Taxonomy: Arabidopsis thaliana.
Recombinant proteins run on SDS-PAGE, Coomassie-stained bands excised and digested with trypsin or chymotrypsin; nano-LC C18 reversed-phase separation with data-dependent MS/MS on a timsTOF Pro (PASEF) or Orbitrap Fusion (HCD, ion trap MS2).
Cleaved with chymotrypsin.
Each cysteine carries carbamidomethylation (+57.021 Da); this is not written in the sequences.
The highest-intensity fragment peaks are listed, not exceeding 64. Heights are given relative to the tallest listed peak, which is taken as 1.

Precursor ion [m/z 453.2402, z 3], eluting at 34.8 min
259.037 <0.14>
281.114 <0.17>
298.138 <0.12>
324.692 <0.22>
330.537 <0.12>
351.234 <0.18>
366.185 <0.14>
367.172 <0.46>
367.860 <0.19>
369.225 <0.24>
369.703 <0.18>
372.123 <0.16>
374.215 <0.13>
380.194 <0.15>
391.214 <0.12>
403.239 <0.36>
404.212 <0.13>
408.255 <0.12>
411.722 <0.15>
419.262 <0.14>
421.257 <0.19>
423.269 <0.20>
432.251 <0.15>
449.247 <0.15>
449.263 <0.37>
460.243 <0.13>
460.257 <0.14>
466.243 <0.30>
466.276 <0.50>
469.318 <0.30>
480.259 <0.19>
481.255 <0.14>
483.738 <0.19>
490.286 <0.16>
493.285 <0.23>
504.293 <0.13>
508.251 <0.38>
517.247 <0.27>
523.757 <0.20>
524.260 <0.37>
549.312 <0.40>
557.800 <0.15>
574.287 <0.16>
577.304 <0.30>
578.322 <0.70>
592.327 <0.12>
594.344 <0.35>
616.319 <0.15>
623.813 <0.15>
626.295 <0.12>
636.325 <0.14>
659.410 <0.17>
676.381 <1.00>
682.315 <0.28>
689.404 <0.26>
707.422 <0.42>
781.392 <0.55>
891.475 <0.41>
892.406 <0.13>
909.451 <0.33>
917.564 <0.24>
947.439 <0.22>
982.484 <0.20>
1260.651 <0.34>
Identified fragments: 281.114 = y2, 682.315 = y5, 781.392 = y6, 909.451 = y7, 523.757 = y8^2, 574.287 = y9^2, 1260.651 = y10, 449.247 = b4, 577.304 = b5, 676.381 = b6, 917.564 = b8, 892.406 = y7-NH3, 421.257 = a4, 549.312 = a5, 367.172 = internal THQ, 466.243 = internal THQV, 480.259 = internal LTHQ, 493.285 = internal HQVK, 517.247 = internal KICD
First choice: PLTHQVKICDF (confidence 50%) or PLTHQVKLCDF (confidence 50%)
Mass alone cannot separate the I and L versions.